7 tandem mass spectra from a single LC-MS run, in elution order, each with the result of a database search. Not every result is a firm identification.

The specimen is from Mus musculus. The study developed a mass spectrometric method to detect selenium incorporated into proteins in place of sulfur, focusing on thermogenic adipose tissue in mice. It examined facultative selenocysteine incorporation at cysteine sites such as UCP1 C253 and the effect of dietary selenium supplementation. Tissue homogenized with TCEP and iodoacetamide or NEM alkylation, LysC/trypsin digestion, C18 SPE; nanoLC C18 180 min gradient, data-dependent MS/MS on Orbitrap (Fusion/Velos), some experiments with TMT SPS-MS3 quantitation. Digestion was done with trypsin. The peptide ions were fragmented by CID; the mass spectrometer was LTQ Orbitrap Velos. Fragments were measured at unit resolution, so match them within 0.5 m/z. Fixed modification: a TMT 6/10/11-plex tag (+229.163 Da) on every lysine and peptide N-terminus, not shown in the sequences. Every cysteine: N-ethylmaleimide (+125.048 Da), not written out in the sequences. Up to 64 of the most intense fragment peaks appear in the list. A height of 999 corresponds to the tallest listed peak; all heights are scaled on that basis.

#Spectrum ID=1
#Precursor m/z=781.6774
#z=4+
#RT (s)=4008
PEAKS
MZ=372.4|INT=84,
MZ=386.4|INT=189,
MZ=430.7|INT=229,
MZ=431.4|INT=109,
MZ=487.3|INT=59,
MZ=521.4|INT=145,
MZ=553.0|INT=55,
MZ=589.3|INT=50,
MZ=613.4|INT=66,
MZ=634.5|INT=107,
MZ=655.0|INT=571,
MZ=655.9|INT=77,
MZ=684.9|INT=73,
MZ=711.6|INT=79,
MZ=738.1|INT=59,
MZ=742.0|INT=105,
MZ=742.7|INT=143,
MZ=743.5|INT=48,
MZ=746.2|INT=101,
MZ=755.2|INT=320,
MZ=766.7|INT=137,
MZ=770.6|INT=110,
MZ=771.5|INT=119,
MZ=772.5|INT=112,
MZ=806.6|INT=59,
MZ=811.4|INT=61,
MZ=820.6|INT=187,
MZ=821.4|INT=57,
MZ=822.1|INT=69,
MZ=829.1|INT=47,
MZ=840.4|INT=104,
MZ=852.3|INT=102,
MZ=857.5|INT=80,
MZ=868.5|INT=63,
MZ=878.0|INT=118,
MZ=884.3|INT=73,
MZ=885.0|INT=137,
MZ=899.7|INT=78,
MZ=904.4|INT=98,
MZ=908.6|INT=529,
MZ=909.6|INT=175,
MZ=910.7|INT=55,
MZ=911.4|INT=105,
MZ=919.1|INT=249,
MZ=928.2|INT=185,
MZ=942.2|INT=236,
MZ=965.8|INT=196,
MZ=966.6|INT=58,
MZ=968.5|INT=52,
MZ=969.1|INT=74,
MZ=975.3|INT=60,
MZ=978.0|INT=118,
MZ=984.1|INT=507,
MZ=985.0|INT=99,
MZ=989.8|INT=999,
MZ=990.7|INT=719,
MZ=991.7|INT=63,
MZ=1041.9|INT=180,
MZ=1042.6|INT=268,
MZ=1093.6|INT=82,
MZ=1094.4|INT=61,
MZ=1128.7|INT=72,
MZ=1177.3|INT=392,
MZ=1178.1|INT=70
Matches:
  ALKPPCDLSMQSVEIAGTTD[Dehydrated]GIRR, 35%
  ALKPPCDLSMQSVEIAGT[Dehydrated]TDGIRR, 20%
  ALKPPCDLSMQSVEIAGTT[Dehydrated]DGIRR, 20%
The doubt is over which residue is modified.
Annotation for the leading candidate: {"655.0": "b(7)++", "908.6": "y(17)++", "984.1": "b(23)+++", "1177.3": "y(21)++", "755.2": "b(9)++", "919.1": "b(12)-H2O++", "942.2": "y(23)+++", "965.8": "b(5)", "386.4": "b(3)++ or a(2)", "820.6": "b(10)++", "928.2": "b(12)++", "521.4": "y(10)++", "771.5": "b(3)", "978.0": "b(13)++ or b(23)-H2O+++", "911.4": "y(9)-NH3", "840.4": "y(8)-NH3", "852.3": "y(16)++", "904.4": "y(22)+++", "857.5": "y(8)", "711.6": "b(8)++", "1128.7": "y(20)++", "868.5": "b(4)", "966.6": "b(5) 13C"}

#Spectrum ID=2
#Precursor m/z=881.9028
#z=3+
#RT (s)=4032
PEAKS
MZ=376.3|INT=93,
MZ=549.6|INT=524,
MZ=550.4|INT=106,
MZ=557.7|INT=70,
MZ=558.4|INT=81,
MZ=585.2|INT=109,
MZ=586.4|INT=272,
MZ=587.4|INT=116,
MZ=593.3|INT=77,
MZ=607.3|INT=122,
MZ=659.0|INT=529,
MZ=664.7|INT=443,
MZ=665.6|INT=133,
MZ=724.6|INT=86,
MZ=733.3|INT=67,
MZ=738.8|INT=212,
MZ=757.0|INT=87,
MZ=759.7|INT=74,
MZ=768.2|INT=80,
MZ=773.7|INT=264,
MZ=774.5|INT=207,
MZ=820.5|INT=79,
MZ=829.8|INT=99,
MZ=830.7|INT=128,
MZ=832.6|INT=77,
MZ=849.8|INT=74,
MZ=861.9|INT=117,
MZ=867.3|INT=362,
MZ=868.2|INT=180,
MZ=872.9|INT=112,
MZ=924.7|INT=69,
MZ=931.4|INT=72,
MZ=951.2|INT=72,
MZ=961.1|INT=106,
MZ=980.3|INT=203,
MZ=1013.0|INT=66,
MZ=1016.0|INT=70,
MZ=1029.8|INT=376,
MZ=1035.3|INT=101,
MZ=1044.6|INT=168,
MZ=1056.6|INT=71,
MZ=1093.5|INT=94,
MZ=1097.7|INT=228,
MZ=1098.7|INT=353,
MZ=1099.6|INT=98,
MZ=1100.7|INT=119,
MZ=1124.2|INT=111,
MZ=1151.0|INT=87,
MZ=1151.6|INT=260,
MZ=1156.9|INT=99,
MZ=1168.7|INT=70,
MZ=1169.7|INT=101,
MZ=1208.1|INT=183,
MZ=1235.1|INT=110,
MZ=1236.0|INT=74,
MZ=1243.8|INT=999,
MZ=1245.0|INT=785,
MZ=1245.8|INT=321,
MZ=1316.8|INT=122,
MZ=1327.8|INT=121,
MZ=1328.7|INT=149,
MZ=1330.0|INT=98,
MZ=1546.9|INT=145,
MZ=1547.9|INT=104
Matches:
  LTIQGLKDFAPGKPLK with an M+1 precursor, 75%
  LTIQ[Deamidated]GLKDFAPGKPLK, 25%
The 1 Da shift has two readings: isotope or deamidation.
Protein match: Aconitate hydratase, mitochondrial (Aco2, Q99KI0) | Taxon: Mus musculus
Annotation for the leading candidate: {"549.6": "y(6)++", "664.7": "b(8)++", "586.4": "y(3)", "773.7": "b(10)++", "1097.7": "y(6)", "607.3": "b(7)++", "1327.8": "b(8)", "587.4": "y(3) 13C", "585.2": "y(7)++", "376.3": "y(1)", "1151.0": "y(15)++", "951.2": "y(11)++", "1168.7": "y(7)"}

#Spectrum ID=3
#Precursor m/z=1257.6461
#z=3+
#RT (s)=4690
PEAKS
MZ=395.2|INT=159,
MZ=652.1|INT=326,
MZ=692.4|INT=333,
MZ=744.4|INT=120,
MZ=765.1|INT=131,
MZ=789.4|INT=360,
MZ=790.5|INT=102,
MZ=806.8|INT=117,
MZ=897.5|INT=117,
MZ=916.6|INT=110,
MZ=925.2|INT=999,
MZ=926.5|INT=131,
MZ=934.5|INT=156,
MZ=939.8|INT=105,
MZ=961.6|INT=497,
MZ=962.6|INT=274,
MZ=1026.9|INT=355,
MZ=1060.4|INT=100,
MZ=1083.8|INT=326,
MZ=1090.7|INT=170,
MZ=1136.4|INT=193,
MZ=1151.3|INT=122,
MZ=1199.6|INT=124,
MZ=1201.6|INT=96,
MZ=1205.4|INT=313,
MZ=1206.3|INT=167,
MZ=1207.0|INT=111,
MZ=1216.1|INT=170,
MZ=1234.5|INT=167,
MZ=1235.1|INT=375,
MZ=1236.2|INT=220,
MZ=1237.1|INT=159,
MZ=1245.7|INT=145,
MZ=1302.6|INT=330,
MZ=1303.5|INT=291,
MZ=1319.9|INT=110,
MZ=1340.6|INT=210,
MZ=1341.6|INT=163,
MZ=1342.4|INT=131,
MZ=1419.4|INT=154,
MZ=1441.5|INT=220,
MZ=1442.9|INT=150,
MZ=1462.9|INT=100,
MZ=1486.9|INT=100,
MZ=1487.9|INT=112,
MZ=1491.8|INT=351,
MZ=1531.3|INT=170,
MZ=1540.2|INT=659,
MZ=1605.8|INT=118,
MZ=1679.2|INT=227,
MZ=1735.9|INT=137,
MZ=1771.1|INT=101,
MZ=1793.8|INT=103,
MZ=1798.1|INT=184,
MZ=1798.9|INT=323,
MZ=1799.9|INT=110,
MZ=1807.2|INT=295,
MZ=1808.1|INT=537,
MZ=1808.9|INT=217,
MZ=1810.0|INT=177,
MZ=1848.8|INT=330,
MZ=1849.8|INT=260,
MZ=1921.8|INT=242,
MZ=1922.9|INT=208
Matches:
  AIYDIERPDLITYEPFYTSGYEDKQER with an M+1 precursor, 65%
  AIYDIERPDLITYEPFYTSGYEDKQ[Deamidated]ER, 20%
The 1 Da shift has two readings: isotope or deamidation.
Protein match: Actin-binding LIM protein 1 (Ablim1, Q8K4G5) | Taxon: Mus musculus
Annotation for the leading candidate: {"925.2": "y(13)++", "1540.2": "y(23)++", "961.6": "b(14)++", "789.4": "y(4)", "1026.9": "y(23)+++", "692.4": "b(4)", "1302.6": "b(9)", "1848.8": "y(13)", "1083.8": "b(16)++", "652.1": "b(9)++", "1303.5": "b(9) 13C", "1849.8": "y(13) 13C", "1679.2": "y(25)++", "1441.5": "y(10)", "1340.6": "y(9)", "1798.1": "b(26)++", "1216.1": "b(18)++", "1090.7": "b(7)", "1234.5": "y(18)++", "1341.6": "y(9) 13C", "395.2": "y(4)++", "934.5": "b(6)", "765.1": "b(11)++", "1199.6": "b(26)+++", "790.5": "y(4) 13C"}

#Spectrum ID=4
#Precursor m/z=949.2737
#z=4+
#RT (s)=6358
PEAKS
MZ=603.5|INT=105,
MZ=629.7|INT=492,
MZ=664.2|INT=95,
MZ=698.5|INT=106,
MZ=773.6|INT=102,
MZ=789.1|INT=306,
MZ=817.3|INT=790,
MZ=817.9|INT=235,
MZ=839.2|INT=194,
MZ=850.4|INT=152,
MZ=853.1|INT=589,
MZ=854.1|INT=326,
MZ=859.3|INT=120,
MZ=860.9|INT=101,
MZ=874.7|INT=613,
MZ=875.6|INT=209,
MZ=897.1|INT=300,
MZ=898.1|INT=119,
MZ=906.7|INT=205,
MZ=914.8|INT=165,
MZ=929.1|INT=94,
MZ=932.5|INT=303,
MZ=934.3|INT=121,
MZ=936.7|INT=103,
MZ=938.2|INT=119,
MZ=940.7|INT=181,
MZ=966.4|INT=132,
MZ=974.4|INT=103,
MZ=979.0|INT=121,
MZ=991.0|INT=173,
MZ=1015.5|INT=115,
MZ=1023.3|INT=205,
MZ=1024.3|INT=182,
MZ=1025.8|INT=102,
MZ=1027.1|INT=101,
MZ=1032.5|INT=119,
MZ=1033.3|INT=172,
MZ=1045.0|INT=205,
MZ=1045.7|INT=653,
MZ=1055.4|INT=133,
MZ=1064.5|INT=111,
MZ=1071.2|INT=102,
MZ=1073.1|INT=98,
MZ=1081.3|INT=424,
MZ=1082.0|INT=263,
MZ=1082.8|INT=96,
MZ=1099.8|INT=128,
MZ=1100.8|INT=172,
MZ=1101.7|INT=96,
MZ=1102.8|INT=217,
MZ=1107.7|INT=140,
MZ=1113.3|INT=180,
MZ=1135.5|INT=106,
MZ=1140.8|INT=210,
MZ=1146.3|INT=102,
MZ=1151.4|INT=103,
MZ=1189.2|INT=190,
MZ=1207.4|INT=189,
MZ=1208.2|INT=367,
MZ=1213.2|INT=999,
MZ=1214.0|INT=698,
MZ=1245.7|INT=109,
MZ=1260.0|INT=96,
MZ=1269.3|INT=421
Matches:
  NLQLFMENKQPEDDLFDRLNTGILNK with an M+1 precursor, 65%
  NLQLFMENKQPEDDLFDRLN[Deamidated]TGILNK, 15%
The 1 Da shift has two readings: isotope or deamidation.
Annotation for the leading candidate: {"817.3": "y(12)++", "874.7": "y(13)++ or y(6)", "853.1": "b(10)++", "629.7": "y(9)++", "1081.3": "b(14)++", "789.1": "b(9)++", "698.5": "b(4)", "603.5": "y(3)", "773.6": "y(5)"}

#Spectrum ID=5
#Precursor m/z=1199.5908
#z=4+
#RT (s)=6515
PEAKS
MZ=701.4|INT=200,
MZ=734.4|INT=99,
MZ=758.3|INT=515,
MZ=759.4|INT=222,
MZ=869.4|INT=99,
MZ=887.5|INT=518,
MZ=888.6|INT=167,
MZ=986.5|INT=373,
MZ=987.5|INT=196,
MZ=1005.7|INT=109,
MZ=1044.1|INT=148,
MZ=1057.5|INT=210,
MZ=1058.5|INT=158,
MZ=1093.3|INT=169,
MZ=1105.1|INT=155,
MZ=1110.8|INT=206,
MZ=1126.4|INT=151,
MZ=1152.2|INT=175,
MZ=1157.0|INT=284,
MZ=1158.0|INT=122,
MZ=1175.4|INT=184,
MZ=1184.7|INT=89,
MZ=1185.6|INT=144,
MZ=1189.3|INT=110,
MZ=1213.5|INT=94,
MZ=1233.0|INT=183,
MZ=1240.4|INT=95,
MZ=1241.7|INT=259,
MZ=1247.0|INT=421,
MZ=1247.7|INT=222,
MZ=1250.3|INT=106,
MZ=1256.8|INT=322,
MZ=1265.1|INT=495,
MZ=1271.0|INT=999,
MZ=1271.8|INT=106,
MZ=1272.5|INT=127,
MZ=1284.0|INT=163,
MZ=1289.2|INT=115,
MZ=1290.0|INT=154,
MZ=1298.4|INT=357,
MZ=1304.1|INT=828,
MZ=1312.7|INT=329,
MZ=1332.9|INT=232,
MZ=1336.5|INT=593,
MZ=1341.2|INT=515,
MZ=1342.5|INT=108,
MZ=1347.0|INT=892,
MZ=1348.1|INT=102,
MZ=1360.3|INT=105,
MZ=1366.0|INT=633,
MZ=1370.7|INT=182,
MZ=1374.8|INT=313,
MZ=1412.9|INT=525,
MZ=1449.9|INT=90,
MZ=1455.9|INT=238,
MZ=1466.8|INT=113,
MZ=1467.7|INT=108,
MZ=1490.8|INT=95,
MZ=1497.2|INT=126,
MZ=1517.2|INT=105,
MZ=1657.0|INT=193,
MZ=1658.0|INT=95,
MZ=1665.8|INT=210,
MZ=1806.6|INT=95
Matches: no peptide assigned

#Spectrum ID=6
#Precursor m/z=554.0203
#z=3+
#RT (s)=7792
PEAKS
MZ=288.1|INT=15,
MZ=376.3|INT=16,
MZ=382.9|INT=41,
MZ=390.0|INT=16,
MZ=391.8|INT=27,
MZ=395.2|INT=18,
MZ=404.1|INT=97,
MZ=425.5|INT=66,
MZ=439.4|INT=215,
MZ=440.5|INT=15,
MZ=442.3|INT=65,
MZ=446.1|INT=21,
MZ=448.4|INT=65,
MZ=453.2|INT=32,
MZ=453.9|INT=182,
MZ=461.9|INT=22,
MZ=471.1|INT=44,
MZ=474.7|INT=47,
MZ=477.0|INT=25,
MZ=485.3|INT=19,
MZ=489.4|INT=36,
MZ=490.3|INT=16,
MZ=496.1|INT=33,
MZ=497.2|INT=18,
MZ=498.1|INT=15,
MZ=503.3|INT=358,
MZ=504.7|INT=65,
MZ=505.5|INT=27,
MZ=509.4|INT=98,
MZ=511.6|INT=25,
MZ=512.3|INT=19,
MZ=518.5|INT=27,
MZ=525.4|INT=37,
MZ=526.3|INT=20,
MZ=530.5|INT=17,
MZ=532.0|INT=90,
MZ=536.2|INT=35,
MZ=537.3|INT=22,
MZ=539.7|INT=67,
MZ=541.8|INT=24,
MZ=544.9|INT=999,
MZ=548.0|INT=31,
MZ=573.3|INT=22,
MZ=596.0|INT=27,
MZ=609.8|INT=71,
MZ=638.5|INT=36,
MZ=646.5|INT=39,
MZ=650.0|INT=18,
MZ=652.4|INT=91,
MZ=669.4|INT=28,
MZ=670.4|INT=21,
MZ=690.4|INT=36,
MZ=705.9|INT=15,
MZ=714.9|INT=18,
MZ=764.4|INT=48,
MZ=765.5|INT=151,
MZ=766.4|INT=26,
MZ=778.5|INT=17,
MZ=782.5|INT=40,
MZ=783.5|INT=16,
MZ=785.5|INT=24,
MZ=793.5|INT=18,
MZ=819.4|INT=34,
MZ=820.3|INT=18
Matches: no reliable match

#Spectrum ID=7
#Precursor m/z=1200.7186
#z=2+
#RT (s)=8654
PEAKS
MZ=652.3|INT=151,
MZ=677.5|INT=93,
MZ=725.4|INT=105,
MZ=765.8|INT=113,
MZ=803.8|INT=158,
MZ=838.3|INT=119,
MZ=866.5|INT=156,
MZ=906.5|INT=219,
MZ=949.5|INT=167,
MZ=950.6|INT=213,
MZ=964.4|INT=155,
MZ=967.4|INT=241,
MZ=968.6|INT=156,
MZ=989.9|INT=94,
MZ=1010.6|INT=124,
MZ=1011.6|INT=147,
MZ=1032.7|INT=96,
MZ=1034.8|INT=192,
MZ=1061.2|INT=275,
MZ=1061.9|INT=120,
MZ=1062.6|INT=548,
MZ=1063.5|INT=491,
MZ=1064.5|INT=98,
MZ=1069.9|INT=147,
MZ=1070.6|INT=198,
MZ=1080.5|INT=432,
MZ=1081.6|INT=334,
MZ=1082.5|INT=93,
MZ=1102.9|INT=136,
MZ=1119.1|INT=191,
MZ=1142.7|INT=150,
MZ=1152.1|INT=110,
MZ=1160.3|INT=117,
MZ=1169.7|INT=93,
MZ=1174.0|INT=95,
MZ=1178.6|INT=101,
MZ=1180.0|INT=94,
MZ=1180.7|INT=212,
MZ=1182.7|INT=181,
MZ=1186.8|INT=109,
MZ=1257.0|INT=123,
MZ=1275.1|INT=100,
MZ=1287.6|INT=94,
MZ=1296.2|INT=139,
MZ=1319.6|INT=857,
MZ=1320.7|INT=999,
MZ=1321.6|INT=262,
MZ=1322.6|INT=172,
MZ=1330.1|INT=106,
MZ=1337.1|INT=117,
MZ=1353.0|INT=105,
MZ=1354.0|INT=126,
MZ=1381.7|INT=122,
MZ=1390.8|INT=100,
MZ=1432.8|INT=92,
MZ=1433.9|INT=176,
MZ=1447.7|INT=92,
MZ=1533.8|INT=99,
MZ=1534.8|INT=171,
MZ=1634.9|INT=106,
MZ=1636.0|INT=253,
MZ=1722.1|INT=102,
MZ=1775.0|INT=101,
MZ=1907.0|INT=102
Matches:
  TYASLTTLPVLATIVSYK with an M+1 precursor, 99%
Protein match: Complex I assembly factor TMEM126B, mitochondrial (Tmem126b, Q9D1R1) | Taxon: Mus musculus
Annotation: {"1319.6": "y(10)", "1062.6": "b(8)-H2O", "1080.5": "b(8)", "1081.6": "b(8) 13C", "967.4": "b(7)", "949.5": "b(7)-H2O", "866.5": "b(6)", "968.6": "b(7) 13C", "652.3": "b(4)", "1010.6": "y(7)", "838.3": "y(5) or a(6)", "1634.9": "y(13)", "725.4": "y(4)", "1533.8": "y(12)", "1432.8": "y(11)"}